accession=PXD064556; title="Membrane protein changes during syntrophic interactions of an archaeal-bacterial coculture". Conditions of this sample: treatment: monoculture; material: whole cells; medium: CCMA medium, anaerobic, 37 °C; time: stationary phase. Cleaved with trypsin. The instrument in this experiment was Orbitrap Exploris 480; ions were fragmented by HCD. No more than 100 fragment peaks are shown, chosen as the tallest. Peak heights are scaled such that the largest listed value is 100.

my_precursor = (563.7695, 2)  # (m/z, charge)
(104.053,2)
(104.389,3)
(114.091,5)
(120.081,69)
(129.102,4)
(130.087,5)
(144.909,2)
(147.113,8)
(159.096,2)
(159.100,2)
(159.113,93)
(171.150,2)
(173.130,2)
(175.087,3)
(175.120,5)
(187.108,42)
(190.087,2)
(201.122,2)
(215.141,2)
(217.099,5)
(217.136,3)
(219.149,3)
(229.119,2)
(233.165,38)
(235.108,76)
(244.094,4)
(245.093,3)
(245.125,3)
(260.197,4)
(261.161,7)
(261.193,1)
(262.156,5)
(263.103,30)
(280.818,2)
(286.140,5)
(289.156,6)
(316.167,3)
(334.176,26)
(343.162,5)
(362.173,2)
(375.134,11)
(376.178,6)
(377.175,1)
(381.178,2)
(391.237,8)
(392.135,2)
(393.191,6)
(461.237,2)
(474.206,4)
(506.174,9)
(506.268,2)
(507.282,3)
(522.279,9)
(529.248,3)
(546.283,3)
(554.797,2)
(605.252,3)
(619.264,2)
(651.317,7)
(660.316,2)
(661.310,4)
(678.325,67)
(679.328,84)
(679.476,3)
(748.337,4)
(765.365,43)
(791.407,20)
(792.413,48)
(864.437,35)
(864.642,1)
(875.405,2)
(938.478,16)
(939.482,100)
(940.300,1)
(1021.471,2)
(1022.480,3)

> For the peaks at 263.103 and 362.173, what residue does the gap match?
The gap is 99.070, which matches valine (V), residue mass 99.068.

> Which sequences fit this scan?
- DFVNEMMIK (99%)

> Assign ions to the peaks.
| m/z | ion |
|---|---|
| 147.11 | y1 |
| 260.20 | y2 |
| 391.24 | y3 |
| 522.28 | y4 |
| 651.32 | y5 |
| 765.37 | y6 |
| 864.44 | y7 |
| 263.10 | b2 |
| 362.17 | b3 |
| 605.25 | b5 |
| 129.10 | y1-H2O |
| 130.09 | y1-NH3 |
| 748.34 | y6-NH3 |
| 245.09 | b2-H2O |
| 235.11 | a2 |
| 334.18 | a3 |
| 343.16 | VNE internal |
| 375.13 | NEM internal |
| 392.14 | EMM internal |
| 474.21 | VNEM internal |
| 506.17 | NEMM internal |
| 104.05 | imm. M |
| 120.08 | imm. F |
Probable co-eluting peptide: SVFIDGLMSR (2+, m/z 562.79): y1 175.12, b2 187.11, y3 393.19, y6 678.33, y7 791.41, y8 938.48